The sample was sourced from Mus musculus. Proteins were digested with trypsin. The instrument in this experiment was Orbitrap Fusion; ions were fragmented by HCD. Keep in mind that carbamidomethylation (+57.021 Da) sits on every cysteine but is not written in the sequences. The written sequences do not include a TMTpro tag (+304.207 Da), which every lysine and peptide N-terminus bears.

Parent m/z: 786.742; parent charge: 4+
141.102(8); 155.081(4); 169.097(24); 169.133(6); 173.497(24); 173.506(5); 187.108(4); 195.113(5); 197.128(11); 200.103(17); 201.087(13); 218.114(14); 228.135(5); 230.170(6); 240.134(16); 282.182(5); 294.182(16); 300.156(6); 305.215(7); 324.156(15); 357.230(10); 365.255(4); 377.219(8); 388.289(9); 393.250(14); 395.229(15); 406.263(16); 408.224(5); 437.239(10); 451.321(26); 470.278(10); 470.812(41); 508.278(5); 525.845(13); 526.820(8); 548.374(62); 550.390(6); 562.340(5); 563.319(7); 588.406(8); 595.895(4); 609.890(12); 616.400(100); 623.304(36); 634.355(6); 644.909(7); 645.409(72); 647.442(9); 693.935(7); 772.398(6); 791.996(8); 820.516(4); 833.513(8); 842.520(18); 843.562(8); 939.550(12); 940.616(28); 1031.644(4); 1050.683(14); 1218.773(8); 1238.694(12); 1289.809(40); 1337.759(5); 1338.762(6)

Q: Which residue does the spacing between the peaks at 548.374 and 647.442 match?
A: The interval measures 99.068 and matches valine (V), residue mass 99.068.

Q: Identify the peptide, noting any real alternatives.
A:
* LKAEPAAPPVTPAAPALPPVVPK | 0.99

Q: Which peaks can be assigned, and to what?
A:
141.10,internal PA-CO
169.10,internal PA
169.13,internal PV-CO
195.11,internal PP
197.13,internal PV
201.09,internal AE
240.13,internal PAA
282.18,internal PAL
294.18,internal PPV
305.22,tag ion
393.25,internal PPVV
395.23,internal PPVT
408.22,internal PAAPA
451.32,y1
470.81,y6 2+
525.85,b4 2+
548.37,y2
563.32,internal PPVTPA
609.89,b6 2+
645.41,b7 2+
647.44,y3
693.94,b8 2+
792.00,b10 2+
833.51,b11-H2O 2+
842.52,b11 2+
843.56,y5
940.62,y6
1050.68,b4
1218.77,b6
1289.81,b7

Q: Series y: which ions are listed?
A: y1, y2, y3, y5 and y6.

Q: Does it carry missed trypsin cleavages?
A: Yes, 1; the enzyme did not cut after K2.

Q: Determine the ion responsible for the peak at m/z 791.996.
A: Peak m/z 791.996 -> b10 2+: the first 10 residues (LKAEPAAPPV), charge 2+.